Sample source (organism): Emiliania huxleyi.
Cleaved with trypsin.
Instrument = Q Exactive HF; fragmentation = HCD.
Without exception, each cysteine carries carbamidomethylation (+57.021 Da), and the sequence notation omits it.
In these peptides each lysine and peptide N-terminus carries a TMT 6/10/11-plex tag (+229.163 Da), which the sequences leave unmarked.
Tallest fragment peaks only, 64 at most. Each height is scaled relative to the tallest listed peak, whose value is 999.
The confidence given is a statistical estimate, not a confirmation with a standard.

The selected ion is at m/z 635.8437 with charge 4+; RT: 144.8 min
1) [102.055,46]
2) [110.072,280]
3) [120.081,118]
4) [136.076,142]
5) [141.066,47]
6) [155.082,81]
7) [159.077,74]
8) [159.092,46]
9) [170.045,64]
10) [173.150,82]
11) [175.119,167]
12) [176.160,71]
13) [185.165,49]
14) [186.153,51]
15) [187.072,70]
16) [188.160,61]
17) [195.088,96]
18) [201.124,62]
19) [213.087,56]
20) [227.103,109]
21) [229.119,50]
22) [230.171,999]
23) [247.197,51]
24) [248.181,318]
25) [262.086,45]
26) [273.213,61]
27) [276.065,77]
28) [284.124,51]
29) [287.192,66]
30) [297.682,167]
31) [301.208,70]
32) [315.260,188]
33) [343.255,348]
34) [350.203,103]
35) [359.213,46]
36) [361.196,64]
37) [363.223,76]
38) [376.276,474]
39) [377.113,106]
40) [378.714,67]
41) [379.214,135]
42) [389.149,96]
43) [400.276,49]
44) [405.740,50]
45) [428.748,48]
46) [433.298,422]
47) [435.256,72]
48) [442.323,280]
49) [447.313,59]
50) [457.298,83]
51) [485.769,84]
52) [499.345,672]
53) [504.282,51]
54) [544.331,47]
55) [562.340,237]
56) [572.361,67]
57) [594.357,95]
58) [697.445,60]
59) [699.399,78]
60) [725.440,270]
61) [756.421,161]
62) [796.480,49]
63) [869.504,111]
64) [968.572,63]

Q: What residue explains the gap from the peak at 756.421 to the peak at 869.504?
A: The separation is 113.083, consistent with leucine or isoleucine (L/I) at residue mass 113.084.

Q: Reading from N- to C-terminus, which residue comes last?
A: Lysine, K.

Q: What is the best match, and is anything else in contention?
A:
* IVGPEATGETCDIVIGHEGK [0.99]

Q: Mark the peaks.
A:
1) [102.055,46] immonium E
2) [110.072,280] immonium H
3) [120.081,118] unassigned
4) [136.076,142] unassigned
5) [141.066,47] internal TG-H2O
6) [155.082,81] internal GP
7) [159.077,74] internal TG
8) [159.092,46] unassigned
9) [170.045,64] unassigned
10) [173.150,82] unassigned
11) [175.119,167] unassigned
12) [176.160,71] unassigned
13) [185.165,49] unassigned
14) [186.153,51] unassigned
15) [187.072,70] internal GE
16) [188.160,61] unassigned
17) [195.088,96] internal GH
18) [201.124,62] internal DI-CO
19) [213.087,56] unassigned
20) [227.103,109] internal PE
21) [229.119,50] internal DI
22) [230.171,999] tag ion
23) [247.197,51] unassigned
24) [248.181,318] unassigned
25) [262.086,45] internal TC
26) [273.213,61] unassigned
27) [276.065,77] internal CD
28) [284.124,51] internal GPE
29) [287.192,66] unassigned
30) [297.682,167] unassigned
31) [301.208,70] unassigned
32) [315.260,188] a1
33) [343.255,348] b1
34) [350.203,103] y4++
35) [359.213,46] unassigned
36) [361.196,64] unassigned
37) [363.223,76] unassigned
38) [376.276,474] y1
39) [377.113,106] internal TCD
40) [378.714,67] y5++
41) [379.214,135] unassigned
42) [389.149,96] internal CDI
43) [400.276,49] unassigned
44) [405.740,50] unassigned
45) [428.748,48] unassigned
46) [433.298,422] y2
47) [435.256,72] y6++
48) [442.323,280] b2
49) [447.313,59] unassigned
50) [457.298,83] unassigned
51) [485.769,84] unassigned
52) [499.345,672] b3
53) [504.282,51] unassigned
54) [544.331,47] y3-H2O
55) [562.340,237] y3
56) [572.361,67] unassigned
57) [594.357,95] unassigned
58) [697.445,60] a5
59) [699.399,78] y4
60) [725.440,270] b5
61) [756.421,161] y5
62) [796.480,49] b6
63) [869.504,111] y6
64) [968.572,63] y7

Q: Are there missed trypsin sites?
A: It has none.

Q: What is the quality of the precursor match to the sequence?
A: The calculated value is m/z 635.8412, and the resulting error is +3.9 ppm.

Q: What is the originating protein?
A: ferredoxin--NADP(+) reductase (EHUX00137_LOCUS39465, A0A7S3TJW8), residues 93 to 112 (other genes whose proteins hold it: 3).